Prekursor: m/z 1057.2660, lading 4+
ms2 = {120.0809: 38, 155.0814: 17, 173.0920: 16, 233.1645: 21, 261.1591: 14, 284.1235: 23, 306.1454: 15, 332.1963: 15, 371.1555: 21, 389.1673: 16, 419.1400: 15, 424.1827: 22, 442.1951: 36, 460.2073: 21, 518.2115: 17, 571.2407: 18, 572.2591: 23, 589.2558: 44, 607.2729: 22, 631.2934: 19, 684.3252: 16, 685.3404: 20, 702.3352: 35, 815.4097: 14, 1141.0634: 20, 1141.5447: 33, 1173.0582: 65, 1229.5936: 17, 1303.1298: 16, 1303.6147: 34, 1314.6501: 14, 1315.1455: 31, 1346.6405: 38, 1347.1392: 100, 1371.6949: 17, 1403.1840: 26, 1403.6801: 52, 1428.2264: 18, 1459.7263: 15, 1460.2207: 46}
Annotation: 572.2591 y5; 685.3404 y6; 1173.0582 y20(2+); 1229.5936 y21(2+); 1303.1298 y22(2+); 1346.6405 y23(2+); 1403.1840 y24(2+); 1459.7263 y25(2+); 173.0920 b2; 389.1673 b4; 460.2073 b5; 607.2729 b6; 1314.6501 y23-64(2+); 155.0814 b2-18; 284.1235 b3-18; 371.1555 b4-18; 442.1951 b5-18; 589.2558 b6-18; 1403.6801 b14-18; 233.1645 int(FI-28); 261.1591 int(FI); 306.1454 int(SAF); 332.1963 int(AFI); 419.1400 int(STDD); 120.0809 imm. F; 1315.1455 y23-64(2+) isotope; 1347.1392 y23(2+) isotope; 1460.2207 y25(2+) isotope
Proposed peptides:
1) ATESAFIASTDDVLISFLPLAHM[Oxidation]FETVVEC[Carbamidomethyl]VMLC[Carbamidomethyl]HGAK (75%)
2) ATESAFIASTDDVLISFLPLAHMFETVVEC[Carbamidomethyl]VM[Oxidation]LC[Carbamidomethyl]HGAK (10%)
The doubt is over which residue is modified.
Protein match: Long-chain-fatty-acid--CoA ligase 1 (Acsl1, P41216)
Protein's organism: Mus musculus
Measured neutral mass: 4225.035 Da

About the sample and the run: The sample was obtained from Mus musculus. Sample conditions: genotype: wild type; material: kidney; extract: integral membrane fraction (carbonate-extracted); time: adult. Digestion of the proteins employed trypsin.